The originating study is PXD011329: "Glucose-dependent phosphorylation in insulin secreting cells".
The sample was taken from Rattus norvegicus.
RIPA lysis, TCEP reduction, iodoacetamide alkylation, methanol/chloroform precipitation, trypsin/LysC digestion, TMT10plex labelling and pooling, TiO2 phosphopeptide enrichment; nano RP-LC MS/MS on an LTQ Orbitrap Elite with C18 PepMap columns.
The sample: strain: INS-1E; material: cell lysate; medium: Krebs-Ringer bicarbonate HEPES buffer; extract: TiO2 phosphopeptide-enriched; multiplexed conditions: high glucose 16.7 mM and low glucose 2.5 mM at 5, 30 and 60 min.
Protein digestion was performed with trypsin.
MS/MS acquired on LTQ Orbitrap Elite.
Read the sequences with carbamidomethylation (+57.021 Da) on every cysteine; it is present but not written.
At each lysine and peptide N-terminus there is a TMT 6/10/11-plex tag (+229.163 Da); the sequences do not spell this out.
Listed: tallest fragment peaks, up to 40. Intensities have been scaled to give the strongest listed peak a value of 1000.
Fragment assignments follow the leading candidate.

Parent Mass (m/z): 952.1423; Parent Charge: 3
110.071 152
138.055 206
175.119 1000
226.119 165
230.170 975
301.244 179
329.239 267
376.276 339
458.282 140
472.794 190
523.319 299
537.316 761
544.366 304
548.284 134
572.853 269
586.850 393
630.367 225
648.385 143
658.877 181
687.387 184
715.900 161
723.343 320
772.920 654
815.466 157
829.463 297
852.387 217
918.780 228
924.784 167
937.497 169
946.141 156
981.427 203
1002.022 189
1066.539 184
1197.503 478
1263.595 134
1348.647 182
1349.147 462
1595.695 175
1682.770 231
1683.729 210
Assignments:
175.119 y1
230.170 tag ion
537.316 b5^2+
772.920 b12^2+
1197.503 y10
586.850 b6^2+
723.343 y6
829.463 b13^2+
329.239 b1
630.367 b7^2+
852.387 y7
981.427 y8
472.794 b4^2+
1002.022 b16^2+
687.387 b9^2+
1066.539 b17^2+
658.877 b8^2+
301.244 a1
1595.695 y16
937.497 b15^2+
715.900 b10^2+
946.141 precursor-18^3+
458.282 b2
1263.595 y22^2+
Match: VEKEEVSGGGGGISEEEAAQYDR (0.99)
Calculated mass: 2853.4034 Da
Precursor error: +0.6 ppm
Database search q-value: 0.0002